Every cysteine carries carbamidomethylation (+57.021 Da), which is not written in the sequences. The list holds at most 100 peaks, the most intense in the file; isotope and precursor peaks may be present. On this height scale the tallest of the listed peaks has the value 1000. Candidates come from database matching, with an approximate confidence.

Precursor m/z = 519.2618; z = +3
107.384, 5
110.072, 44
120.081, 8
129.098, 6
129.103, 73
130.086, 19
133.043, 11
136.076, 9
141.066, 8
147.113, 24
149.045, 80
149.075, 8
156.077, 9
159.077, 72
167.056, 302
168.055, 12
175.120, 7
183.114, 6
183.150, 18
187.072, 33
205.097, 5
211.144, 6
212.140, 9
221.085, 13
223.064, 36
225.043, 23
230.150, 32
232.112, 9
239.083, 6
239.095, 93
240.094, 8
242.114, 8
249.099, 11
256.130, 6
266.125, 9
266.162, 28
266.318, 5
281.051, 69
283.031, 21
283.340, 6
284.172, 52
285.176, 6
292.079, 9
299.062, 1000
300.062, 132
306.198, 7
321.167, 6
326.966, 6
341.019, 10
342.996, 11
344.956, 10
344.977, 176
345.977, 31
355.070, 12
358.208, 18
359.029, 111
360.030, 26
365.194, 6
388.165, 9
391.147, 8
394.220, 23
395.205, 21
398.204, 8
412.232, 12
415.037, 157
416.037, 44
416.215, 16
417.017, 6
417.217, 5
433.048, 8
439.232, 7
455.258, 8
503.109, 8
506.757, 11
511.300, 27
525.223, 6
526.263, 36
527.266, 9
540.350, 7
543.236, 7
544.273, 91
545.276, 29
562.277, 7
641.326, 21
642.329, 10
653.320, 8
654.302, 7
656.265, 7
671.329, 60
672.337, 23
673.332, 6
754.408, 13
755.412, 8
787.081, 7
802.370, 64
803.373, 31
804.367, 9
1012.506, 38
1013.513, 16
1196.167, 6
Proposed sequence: DATKQPLMCVQHK - almost certain
Modified residues: only the fixed ones
Precursor error: -0.7 ppm
Protein: Carboxylesterase 2b (ces2b, A0A8P4GEB0)
Matched peaks: 110.072 imm H | 129.103 y1-H2O | 130.086 y1-NH3 | 133.043 imm C(cam) | 147.113 y1 | 159.077 a2 | 187.072 b2 | 266.162 y2-H2O | 284.172 y2 | 285.176 y2+i | 321.167 b6²⁺ | 358.208 int(TKQ) | 365.194 int(VQH) | 388.165 int(CVQ) | 391.147 int(MCV) | 394.220 y3-H2O | 395.205 y3-NH3 | 398.204 b4-H2O | 412.232 y3 | 416.215 b4 | 417.217 b4+i | 455.258 int(TKQP) | 506.757 y8²⁺ | 511.300 y4 | 525.223 int(CVQH) | 526.263 b5-H2O | 527.266 b5-H2O+i | 544.273 b5 | 545.276 b5+i | 562.277 y9-NH3²⁺ | 641.326 b6 | 642.329 b6+i | 654.302 y5-NH3 | 671.329 y5 | 672.337 y5+i | 754.408 b7 | 755.412 b7+i | 802.370 y6 | 803.373 y6+i | 1012.506 y8 | 1013.513 y8+i

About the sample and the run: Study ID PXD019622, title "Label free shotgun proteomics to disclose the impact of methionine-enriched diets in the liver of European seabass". The origin of the sample is Dicentrarchus labrax. Liver protein extracted in urea/thiourea/CHAPS, 2-D cleanup, SP3 preparation, Trypsin/LysC digestion; nanoLC on 50 cm C18 EASY-Spray column coupled to Q Exactive, positive DDA top-10 HCD; TOP3 precursor-intensity label-free quantification. Recorded for this sample: material: liver; time: 85 days of feeding. Peptides were produced with trypsin as the protease. Analysis was carried out on Q Exactive.